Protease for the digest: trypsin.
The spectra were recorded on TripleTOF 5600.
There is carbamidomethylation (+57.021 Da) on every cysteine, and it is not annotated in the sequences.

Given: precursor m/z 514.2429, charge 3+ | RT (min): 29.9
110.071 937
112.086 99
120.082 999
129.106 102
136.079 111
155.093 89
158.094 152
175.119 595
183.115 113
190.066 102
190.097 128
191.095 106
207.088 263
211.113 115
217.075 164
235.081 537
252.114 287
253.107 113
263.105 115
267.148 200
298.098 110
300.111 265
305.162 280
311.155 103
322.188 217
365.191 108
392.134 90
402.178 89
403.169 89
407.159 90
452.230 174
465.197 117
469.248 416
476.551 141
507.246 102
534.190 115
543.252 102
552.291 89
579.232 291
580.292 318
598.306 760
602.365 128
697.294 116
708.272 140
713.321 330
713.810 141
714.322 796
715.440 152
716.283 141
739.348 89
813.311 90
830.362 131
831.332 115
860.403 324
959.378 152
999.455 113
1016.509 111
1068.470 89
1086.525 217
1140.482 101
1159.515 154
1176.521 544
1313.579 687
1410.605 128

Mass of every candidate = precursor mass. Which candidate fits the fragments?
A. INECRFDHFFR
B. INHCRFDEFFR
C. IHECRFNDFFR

Chosen: B (INHCRFDEFFR). Matched b and y ions: 5 for A, 11 for B and 4 for C.

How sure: 0.99
Annotated peaks:
mz,ion
175.119,y1 +R
322.188,y2 +F
469.248,y3 +F
598.306,y4 +E
713.321,y5 +D
860.403,y6 +F
1016.509,y7 +R
1176.521,y8 +C
1313.579,y9 +H
714.322,y10²⁺ +N
476.551,y10³⁺
365.191,b3 +INH
158.094,y1-NH3
305.162,y2-NH3
452.230,y3-NH3
580.292,y4-H2O
999.455,y7-NH3
1159.515,y8-NH3
1410.605,y10-NH3
263.105,internal FD
298.098,internal HC
579.232,internal CRFD
110.071,immonium H
112.086,immonium R-NH3
120.082,immonium F